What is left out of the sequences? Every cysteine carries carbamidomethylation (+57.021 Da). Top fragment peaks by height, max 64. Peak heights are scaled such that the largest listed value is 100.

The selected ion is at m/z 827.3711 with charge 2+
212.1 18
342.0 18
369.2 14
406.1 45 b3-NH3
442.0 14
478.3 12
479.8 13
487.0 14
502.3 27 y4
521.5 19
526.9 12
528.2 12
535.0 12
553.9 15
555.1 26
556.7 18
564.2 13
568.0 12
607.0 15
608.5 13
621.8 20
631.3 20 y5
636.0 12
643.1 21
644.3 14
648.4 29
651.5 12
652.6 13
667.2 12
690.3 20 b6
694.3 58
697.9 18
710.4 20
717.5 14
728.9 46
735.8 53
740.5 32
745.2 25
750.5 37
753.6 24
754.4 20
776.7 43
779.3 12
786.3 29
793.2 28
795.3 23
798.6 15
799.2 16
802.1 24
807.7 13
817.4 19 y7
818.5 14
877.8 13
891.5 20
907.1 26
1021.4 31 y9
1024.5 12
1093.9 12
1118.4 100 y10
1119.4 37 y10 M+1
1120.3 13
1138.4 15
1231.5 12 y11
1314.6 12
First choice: QM[+15.9949]M[+15.9949]LPGFGEEAQQR
Certainty: confident, 99%
Modifications: oxidation on M2 and oxidation on M3 | Intensity explained: 22% | Taxon: Trichodesmium erythraeum | Neutral mass: 1652.728 Da | Residues whose order the peaks leave open: Q1-M3, G8-E9, A11-R14

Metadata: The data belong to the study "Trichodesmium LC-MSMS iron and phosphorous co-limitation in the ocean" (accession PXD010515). Sample source (organism): Trichodesmium erythraeum IMS101. Experimental condition: strain: IMS101. Enzyme: trypsin. Instrument = Orbitrap Fusion. Fragment m/z values are accurate only to about 0.5.